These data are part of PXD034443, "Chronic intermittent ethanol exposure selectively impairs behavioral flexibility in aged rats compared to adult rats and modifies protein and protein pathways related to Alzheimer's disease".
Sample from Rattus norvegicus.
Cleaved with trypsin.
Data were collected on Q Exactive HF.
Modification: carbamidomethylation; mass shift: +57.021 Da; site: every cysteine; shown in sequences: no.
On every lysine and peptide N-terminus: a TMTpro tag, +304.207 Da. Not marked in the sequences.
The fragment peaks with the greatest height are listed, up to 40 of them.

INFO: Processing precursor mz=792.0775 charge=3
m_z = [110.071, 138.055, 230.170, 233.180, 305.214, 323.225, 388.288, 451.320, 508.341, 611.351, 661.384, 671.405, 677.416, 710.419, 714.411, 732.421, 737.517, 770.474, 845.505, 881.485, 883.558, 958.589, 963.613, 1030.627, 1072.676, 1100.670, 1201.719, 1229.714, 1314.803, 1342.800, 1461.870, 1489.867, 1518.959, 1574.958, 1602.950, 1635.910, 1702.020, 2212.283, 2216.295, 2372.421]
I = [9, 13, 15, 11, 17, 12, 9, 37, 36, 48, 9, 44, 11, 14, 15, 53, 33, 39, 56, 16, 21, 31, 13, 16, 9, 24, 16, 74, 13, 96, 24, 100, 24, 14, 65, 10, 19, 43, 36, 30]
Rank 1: PASTAILCNTCGNVCK [99%]
Modifications: only the fixed ones | Molecular formula: C86[13C]14H170N24[15N]4O31S3 | Monoisotopic mass: 2373.2100 Da | Explained intensity: 25% | Protein match: Actin-binding LIM protein 2 (Ablim2, Q6KC51) | Residues: 17-32 | Species: Rattus norvegicus | Order not fixed by the main ion series: P1-T4, C8-C11, G12-N13
Fragment annotation: {"451.320": "y1", "611.351": "y2", "710.419": "y3", "881.485": "y5", "661.384": "b4", "732.421": "b5", "845.505": "b6", "958.589": "b7", "714.411": "b5-H2O", "305.214": "cleaved tag"}